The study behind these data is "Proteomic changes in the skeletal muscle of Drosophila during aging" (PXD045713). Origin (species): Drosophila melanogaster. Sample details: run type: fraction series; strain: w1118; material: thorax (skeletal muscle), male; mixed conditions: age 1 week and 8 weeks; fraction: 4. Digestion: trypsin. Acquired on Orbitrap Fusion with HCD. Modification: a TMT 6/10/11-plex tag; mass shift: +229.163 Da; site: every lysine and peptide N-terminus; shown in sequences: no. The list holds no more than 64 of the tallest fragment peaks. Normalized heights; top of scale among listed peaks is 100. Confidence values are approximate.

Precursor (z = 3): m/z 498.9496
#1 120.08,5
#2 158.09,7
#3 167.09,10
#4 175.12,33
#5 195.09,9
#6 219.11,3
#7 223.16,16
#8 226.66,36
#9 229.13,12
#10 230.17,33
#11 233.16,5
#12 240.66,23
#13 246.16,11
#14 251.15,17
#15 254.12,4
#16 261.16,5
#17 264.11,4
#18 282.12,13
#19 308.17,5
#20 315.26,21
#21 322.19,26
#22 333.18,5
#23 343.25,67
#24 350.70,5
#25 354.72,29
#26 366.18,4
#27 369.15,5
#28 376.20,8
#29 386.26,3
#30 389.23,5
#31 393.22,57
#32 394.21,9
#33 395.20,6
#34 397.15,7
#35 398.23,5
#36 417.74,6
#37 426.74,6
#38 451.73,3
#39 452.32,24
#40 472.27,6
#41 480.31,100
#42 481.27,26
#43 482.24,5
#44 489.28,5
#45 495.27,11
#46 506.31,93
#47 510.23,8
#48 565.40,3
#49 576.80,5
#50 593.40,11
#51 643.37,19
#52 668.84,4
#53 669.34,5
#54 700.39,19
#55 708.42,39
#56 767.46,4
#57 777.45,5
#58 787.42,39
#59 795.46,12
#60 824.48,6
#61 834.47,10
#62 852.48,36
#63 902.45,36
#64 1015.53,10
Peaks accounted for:
y(1) +R 175.12
y(2) +A 246.16
y(3) +F 393.22
y(4) +L 506.31
y(5) +H 643.37
y(5)++ 322.19
y(6) +G 700.39
y(6)++ 350.70
y(7) +S 787.42
y(7)++ 394.21
y(8) +D 902.45
y(8)++ 451.73
y(9) +L 1015.53
y(10)++ +H 576.80
b(1) +L 343.25
b(2) +H 480.31
b(2)++ 240.66
b(3) +L 593.40
b(4) +D 708.42
b(4)++ 354.72
b(5) +S 795.46
b(5)++ 398.23
b(6) +G 852.48
b(6)++ 426.74
b(7)++ +H 495.27
y(1)-NH3 158.09
y(2)-NH3 229.13
y(3)-NH3 376.20
y(4)-NH3 489.28
b(5)-H2O 777.45
b(5)-H2O++ 389.23
b(6)-H2O 834.47
b(6)-H2O++ 417.74
a(1) 315.26
a(2) 452.32
a(3) 565.40
a(5) 767.46
a(6) 824.48
int. GH-CO 167.09
int. GH 195.09
int. FA 219.11
int. HL-CO 223.16
int. LF-CO 233.16
int. HL 251.15
int. LF 261.16
int. SGH-H2O 264.11
int. SGH 282.12
int. GHL 308.17
int. HLD 366.18
int. SGHL 395.20
int. DSGH 397.15
imm(F) 120.08
intact tag 230.17
ID: LHLDSGHLFAR
Match probability: 99%
Also possible: none
PTMs: only the fixed ones
Theoretical neutral mass: 1493.8306 Da
Error: -2.4 ppm
Intensity explained: 90%
Observed mass: 1493.827 Da
Residues the ladder does not order: none